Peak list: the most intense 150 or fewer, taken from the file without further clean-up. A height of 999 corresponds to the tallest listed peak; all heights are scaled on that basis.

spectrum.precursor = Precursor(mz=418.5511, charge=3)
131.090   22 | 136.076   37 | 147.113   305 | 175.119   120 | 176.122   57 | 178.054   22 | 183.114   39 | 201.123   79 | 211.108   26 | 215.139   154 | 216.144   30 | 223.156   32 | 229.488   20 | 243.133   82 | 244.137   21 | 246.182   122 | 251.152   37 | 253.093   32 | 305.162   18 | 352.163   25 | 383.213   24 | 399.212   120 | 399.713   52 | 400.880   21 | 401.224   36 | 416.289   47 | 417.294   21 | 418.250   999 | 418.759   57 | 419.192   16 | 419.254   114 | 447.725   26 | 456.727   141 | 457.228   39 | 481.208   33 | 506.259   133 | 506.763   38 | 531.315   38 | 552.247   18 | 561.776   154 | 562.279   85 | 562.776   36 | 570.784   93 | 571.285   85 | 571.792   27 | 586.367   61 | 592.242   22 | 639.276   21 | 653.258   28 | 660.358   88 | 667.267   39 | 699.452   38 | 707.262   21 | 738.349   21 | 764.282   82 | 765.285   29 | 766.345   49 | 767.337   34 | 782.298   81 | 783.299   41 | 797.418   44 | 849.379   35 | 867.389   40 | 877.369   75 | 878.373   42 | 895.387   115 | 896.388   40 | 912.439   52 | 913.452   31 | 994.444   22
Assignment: IEVDHEDGIVK
Match confidence: firm, 99%
Also possible: none found
PTMs: none | Precursor error: +1.2 ppm | Measured neutral mass: 1252.631 Da
Ions assigned:
147.113 y1
215.139 a2
561.776 y10-H2O(2+)
456.727 y8(2+)
506.259 y9(2+)
246.182 y2
399.212 y7(2+)
895.387 b8
570.784 y10(2+)
660.358 y6
571.285 y10(2+) 13C
562.279 y10-H2O(2+) 13C
243.133 b2
877.369 b8-H2O
399.713 y7(2+) 13C
912.439 y8
416.289 y4
797.418 y7
878.373 b8-H2O 13C
896.388 b8 13C
867.389 a8
457.228 y8(2+) 13C
531.315 y5
506.763 y9(2+) 13C
562.776 y10-H2O(2+) 13C2
481.208 int EVDH
253.093 int DH
216.144 a2 13C
571.792 y10(2+) 13C2
447.725 y8-H2O(2+)
352.163 int VDH
417.294 y4 13C
244.137 b2 13C

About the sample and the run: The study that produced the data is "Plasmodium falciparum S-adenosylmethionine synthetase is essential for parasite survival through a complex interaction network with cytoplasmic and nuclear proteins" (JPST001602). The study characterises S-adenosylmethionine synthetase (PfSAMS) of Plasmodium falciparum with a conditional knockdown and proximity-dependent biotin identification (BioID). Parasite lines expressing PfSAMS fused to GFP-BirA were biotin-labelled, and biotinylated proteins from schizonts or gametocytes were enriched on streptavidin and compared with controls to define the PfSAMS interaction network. Experimental condition: organism: Plasmodium falciparum; strain: NF54; extract: streptavidin pull-down of biotinylated proteins; method: nanoLC-MS/MS Orbitrap Exploris 480 DDA positive mode. Enzymatic digestion was performed using trypsin. Ions fragmented via HCD.